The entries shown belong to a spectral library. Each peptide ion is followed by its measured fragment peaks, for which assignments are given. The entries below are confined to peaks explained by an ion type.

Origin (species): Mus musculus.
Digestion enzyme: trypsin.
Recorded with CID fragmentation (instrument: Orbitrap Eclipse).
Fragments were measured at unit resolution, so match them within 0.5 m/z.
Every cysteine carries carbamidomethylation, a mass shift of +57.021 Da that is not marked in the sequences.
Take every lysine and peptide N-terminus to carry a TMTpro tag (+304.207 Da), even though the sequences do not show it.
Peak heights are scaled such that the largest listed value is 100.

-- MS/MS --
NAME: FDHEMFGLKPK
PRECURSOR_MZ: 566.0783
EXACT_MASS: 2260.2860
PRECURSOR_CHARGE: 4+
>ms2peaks
ion at 352.7, 18 b(3)++ / ion at 417.4, 95 b(4)++ / ion at 451.3, 54 y(1) / ion at 483.0, 55 b(5)++ /
ion at 490.9, 17 y(3)++ / ion at 548.3, 100 y(2) / ion at 549.4, 32 y(2) 13C / ion at 556.2, 20 b(6)++ /
ion at 575.9, 29 y(5)++ or b(7)-H2O++ / ion at 649.5, 41 y(6)++ / ion at 704.3, 10 b(3) / ion at 715.2, 23 y(7)++ /
ion at 779.5, 12 y(8)++
Est. probability: 99%

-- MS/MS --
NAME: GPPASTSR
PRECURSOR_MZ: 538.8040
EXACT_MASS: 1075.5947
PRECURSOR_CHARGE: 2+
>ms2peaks
ion at 175.2, 11 y(1) / ion at 245.2, 9 y(2)-NH3 / ion at 362.2, 63 b(1) / ion at 521.2, 19 y(5) /
ion at 529.9, 100 precursor-H2O++ / ion at 618.2, 8 y(6) / ion at 627.4, 44 b(4) / ion at 714.3, 15 b(5) /
ion at 715.3, 72 y(7) / ion at 797.4, 9 b(6)-H2O / ion at 815.4, 20 b(6) / ion at 884.5, 9 b(7)-H2O /
ion at 902.4, 30 b(7)
Est. probability: 99%